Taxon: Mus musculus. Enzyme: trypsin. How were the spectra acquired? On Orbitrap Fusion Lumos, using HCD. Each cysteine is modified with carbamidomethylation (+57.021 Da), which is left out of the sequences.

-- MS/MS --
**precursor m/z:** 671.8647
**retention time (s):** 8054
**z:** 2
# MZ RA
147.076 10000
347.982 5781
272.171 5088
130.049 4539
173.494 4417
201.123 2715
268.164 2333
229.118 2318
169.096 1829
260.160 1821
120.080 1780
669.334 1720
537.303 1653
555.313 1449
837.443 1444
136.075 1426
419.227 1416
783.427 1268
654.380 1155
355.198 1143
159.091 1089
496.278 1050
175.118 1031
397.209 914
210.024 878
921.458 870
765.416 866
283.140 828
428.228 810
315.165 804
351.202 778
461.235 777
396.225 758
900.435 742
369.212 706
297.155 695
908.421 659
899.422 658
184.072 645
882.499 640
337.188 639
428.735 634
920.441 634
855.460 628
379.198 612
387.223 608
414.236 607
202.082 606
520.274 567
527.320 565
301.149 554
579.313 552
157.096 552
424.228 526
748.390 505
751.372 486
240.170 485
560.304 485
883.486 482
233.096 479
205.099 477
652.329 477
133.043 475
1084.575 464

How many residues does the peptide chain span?
It contains 13 residues.

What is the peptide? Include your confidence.
VEPAVSSIVNSIQ
Chance of being right: 99%

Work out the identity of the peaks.
130.049 (y1-NH3+), 147.076 (y1+), 201.123 (a2+), 229.118 (b2+), 260.160 (y2+), 268.164 (internal-PAV), 283.140 (internal-VNS-H2O), 297.155 (internal-NSI-H2O), 301.149 (internal-VNS), 315.165 (internal-NSI), 355.198 (internal-PAVS), 369.212 (a4+), 379.198 (b4-H2O+), 387.223 (internal-VSSI), 397.209 (b4+), 414.236 (internal-SIVN), 461.235 (y4+), 496.278 (b5+), 555.313 (internal-PAVSSI), 560.304 (y5+), 652.329 (b7-H2O+), 765.416 (b8-H2O+), 783.427 (b8+), 882.499 (b9+)

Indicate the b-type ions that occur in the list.
b2, b4, b5, b8 and b9.

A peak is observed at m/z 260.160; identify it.
m/z 260.160 is identified as y2+, representing the last 2 residues (IQ), charge 1+.

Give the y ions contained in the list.
y1, y2, y4 and y5.